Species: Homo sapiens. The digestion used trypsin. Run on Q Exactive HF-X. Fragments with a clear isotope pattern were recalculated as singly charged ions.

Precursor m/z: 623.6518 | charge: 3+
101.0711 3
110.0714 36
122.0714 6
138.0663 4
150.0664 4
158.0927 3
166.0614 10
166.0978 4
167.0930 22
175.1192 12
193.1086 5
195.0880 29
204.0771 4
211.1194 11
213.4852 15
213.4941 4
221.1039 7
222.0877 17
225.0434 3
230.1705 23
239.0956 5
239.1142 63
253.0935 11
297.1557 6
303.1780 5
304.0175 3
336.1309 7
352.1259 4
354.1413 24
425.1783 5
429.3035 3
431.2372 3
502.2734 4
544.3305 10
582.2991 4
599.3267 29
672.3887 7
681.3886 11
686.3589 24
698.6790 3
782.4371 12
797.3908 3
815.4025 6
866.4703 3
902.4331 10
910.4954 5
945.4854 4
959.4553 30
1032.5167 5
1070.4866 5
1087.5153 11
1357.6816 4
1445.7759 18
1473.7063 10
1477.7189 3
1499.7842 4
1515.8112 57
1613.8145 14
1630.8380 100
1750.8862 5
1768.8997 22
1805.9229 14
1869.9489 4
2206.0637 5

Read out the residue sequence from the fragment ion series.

The precursor's neutral mass is 1867.934 Da, given m/z 623.6518 and charge 3+.

y series read C-terminus first; origin at water plus a proton (19.018):
y1 175.1192: +156.1014 = R
y? 303.1780: +128.0588 = a gap (could be Q, or A + G, in either order)
y? 431.2372: +128.0592 = Q
y? 502.2734: +71.0362 = A
y? 599.3267: +97.0533 = P
y? 686.3589: +87.0322 = S
y? 815.4025: +129.0436 = E
y? 902.4331: +87.0306 = S
y? 959.4553: +57.0222 = G
y? 1087.5153: +128.0600 = Q
y? 1515.8112: +428.2959 = a gap (could be A + K(+229.16), in either order)
y? 1630.8380: +115.0268 = D
Last y ion to whole peptide (MH+): 238.10 = a gap (could be H + T, in either order)

b series read N-terminus first; origin at a proton (1.007):
b2 239.1142: +238.1069 = a gap (could be H + T, in either order)
b3 354.1413: +115.0271 = D
b4 425.1783: +71.0370 = A
b5 782.4371: +357.2588 = K(+229.16)
b6 910.4954: +128.0583 = Q

Together the steps give [238.1069]DAK[TMT6plex]QGSESPAQ[128.0588]R, with each open stretch written as its mass.

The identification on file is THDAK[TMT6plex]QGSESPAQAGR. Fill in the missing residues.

238.1069 = TH (calculated 238.107)
128.0588 = AG (calculated 128.059)
Its calculated mass is 1867.934 Da, and the precursor gives 1867.934.

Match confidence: high, 99%
Ions assigned:
mz,ion
175.1192,y1
303.1780,y3
431.2372,y4
502.2734,y5
599.3267,y6
686.3589,y7
815.4025,y8
902.4331,y9
959.4553,y10
1087.5153,y11
1515.8112,y13
1630.8380,y14
239.1142,b2
354.1413,b3
425.1783,b4
782.4371,b5
910.4954,b6
158.0927,y1-NH3
582.2991,y6-NH3
797.3908,y8-H2O
1070.4866,y11-NH3
1613.8145,y14-NH3
221.1039,b2-H2O
336.1309,b3-H2O
211.1194,a2
253.0935,int. HD
297.1557,int. PAQ
429.3035,int. AK[TMT6plex]
544.3305,int. DAK[TMT6plex]
672.3887,int. DAK[TMT6plex]Q
681.3886,int. HDAK[TMT6plex]
101.0711,Q immonium
110.0714,H immonium
230.1705,tag ion